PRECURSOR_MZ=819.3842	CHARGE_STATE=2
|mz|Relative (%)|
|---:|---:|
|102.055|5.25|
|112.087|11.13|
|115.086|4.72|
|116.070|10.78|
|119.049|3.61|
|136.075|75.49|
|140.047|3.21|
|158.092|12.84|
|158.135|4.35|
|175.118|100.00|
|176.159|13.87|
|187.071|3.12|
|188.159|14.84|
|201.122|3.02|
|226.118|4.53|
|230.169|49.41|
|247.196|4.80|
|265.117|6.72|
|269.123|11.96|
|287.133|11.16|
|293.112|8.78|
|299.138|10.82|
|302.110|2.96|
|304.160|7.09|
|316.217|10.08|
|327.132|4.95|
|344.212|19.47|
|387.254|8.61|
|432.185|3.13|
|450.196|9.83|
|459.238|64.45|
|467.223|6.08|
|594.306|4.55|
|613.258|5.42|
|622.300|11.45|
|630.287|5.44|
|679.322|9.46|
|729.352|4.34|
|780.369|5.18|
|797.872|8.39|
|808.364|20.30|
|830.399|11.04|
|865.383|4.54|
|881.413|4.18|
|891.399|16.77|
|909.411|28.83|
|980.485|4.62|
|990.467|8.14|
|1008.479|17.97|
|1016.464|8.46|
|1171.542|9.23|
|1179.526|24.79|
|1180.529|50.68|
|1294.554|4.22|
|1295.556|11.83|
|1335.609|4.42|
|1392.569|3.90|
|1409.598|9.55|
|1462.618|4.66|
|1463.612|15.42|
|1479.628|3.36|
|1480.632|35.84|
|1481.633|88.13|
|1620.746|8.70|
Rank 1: (+229.16)-NDYGETVYYER
Assignment confidence: 99%
Other possibilities: none
Modifications: a TMT 6/10/11-plex tag on the N-terminus
Formula: C70[13C]4H105N16[15N]O25
Calculated monoisotopic mass: 1636.7572 Da
Mass error: -2.0 ppm
Bonds covered: 10 of 10
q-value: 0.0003
Organism: Nematostella vectensis
Measured neutral mass: 1636.754 Da
Order taken from the database: none
Fragment annotation:
ion	m/z
imm E	102.06
imm R-17	112.09
imm Y	136.08
y1-17	158.09
y1	175.12
internal-GE	187.07
internal-TV	201.12
intact tag	230.17
internal-YE-28	265.12
y2-17	287.13
internal-YE	293.11
internal-YY-28	299.14
y2	304.16
a1	316.22
internal-YY	327.13
b1	344.21
y3-17	450.20
b2	459.24
y3	467.22
a3	594.31
y4-17	613.26
b3	622.30
y4	630.29
b4	679.32
y5	729.35
a5	780.37
b5	808.36
y6	830.40
a6	881.41
b6-18	891.40
b6	909.41
a7	980.49
b7-18	990.47
b7	1008.48
y8	1016.46
b8	1171.54
y9	1179.53
y10	1294.55

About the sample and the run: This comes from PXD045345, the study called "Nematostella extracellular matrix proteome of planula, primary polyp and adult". Sample: Nematostella vectensis. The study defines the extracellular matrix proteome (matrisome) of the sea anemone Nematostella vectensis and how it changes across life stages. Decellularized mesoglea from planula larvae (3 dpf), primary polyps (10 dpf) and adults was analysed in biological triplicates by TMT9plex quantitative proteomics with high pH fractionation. Experimental condition: material: decellularized mesoglea (extracellular matrix). Proteins were subjected to digestion with trypsin. Which instrument? Q Exactive.